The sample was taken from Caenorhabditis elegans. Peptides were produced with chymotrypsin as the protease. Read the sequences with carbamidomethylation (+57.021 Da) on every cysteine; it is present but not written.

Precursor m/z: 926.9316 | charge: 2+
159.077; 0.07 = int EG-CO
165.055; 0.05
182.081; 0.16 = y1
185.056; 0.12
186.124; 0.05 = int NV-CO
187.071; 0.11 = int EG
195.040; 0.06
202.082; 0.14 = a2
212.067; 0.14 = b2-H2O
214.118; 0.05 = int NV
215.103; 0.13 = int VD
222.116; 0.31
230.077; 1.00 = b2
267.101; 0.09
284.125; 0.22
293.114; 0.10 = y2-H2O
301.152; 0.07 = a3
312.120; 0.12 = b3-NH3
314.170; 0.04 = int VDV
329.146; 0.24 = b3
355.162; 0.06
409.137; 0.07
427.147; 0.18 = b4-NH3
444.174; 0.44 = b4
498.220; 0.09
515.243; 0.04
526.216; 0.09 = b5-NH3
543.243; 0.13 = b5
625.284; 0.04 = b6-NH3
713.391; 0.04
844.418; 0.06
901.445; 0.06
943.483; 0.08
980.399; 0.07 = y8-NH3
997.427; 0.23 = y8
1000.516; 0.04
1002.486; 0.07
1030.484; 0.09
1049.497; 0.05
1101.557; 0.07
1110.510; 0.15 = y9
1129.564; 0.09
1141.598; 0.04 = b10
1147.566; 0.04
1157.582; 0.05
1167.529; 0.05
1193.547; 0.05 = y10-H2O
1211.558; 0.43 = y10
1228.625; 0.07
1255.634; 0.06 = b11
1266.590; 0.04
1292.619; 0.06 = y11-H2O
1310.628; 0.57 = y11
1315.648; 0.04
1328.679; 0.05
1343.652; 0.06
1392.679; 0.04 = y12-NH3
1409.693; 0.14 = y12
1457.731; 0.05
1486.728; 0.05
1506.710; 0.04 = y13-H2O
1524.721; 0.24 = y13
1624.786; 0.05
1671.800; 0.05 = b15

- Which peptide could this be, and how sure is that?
  DNVDVVTIRENTEGEY
ID confidence: 0.98